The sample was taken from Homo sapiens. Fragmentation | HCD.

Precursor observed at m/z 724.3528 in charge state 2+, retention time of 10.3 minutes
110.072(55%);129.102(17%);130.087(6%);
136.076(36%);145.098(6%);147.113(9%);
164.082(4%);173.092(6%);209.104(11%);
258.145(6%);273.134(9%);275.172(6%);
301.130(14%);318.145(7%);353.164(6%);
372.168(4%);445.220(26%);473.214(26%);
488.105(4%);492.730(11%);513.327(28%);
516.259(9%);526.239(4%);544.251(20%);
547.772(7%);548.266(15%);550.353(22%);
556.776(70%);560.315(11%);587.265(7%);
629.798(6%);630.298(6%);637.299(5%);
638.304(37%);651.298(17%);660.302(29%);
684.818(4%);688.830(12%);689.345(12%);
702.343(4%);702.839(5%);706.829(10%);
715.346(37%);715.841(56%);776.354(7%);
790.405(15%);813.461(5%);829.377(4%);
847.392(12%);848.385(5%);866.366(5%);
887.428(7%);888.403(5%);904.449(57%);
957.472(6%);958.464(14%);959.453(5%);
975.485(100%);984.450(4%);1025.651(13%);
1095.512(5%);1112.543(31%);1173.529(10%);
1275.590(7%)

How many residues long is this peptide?
Number of residues: 12.

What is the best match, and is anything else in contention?
ATYHANTEREQK, 0.99

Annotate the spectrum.
147.11 y1, 275.17 y2, 560.32 y4, 790.41 y6, 904.45 y7, 975.49 y8, 1112.54 y9, 556.78 y9²⁺, 638.30 y10²⁺, 688.83 y11²⁺, 173.09 b2, 473.21 b4, 544.25 b5, 1173.53 b10, 587.27 b10²⁺, 651.30 b11²⁺, 129.10 y1-H2O, 130.09 y1-NH3, 258.15 y2-NH3, 887.43 y7-NH3, 957.47 y8-H2O, 958.46 y8-NH3, 1095.51 y9-NH3, 547.77 y9-H2O²⁺, 548.27 y9-NH3²⁺, 629.80 y10-NH3²⁺, 318.15 b3-H2O, 526.24 b5-H2O, 145.10 a2, 445.22 a4, 516.26 a5, 715.35 precursor-H2O²⁺, 715.84 precursor-NH3²⁺, 209.10 internal HA, 273.13 internal YH-CO, 301.13 internal YH, 372.17 internal YHA, 110.07 Imm-H, 136.08 Imm-Y, 630.30 y10-NH3²⁺ M+1

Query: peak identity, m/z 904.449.
You are looking at y7 at m/z 904.449, which corresponds to the last 7 residues (NTEREQK), charge 1+.

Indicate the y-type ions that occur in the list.
y1, y2, y4, y6, y7, y8, y9, y10 and y11.

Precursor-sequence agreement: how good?
Theoretical m/z = 724.3499, thus error = +4.1 ppm.

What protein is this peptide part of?
SWI/SNF-related matrix-associated actin-dependent regulator of chromatin subfamily A member 4 (SMARCA4, P51532), residues 505 to 516.